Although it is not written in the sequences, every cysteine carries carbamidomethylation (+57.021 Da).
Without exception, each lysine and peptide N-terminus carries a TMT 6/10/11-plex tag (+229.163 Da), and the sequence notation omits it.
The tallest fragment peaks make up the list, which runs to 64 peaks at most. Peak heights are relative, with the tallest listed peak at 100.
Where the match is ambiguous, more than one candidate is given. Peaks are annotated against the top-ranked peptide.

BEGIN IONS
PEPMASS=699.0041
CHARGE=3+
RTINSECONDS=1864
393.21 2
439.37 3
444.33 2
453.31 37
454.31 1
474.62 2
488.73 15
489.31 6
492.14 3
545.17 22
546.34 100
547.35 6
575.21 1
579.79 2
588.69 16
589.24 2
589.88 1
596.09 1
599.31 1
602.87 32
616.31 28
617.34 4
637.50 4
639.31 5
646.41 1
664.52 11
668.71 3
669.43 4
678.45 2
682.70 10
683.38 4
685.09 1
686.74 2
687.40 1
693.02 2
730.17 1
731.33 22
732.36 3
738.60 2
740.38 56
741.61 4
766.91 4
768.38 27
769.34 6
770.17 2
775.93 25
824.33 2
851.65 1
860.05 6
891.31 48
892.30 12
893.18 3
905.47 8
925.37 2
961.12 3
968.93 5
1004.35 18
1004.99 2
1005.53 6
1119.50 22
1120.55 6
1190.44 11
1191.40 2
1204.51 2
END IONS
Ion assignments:
b5++	453.31
b6++	488.73
b2+	492.14
y5+	545.17
b7++	546.34
b8++	602.87
y6+	616.31
y6+ iso1	617.34
b3+	639.31
y12++	664.52
b9++	682.70
y7+	731.33
y7+ iso1	732.36
b10++	740.38
b11-H2O++	766.91
b4+	768.38
b4+ iso1	769.34
b11++	775.93
b13++	860.05
y8+	891.31
y8+ iso1	892.30
b5+	905.47
b14++	925.37
b15++	961.12
y9+	1004.35
y10+	1119.50
y10+ iso1	1120.55
y11+	1190.44
y11+ iso1	1191.40
Best candidate: YVFEHADICDAPAMAR
Est. probability: 99%
PTMs: only the fixed ones | Formula: C89[13C]4H140N23[15N]O27S2 | Error: +1.9 ppm | Share of listed intensity explained: 84% | From protein: dTDP-glucose 4,6-dehydratase 1 (rfbB, P37759) | Location: 52-67 | Measured neutral mass: 2093.990 Da | Order not fixed by the main ion series: Y1-V2, P12-A13

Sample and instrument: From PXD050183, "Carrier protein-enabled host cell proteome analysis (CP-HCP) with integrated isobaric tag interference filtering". The sample was prepared from Escherichia coli. The sample: strain: DH5-alpha; material: cell lysate digest; medium: LB broth. Digestion protease: trypsin. MS instrument: Orbitrap Fusion | fragmentation: CID. Fragment tolerance: 0.5 m/z.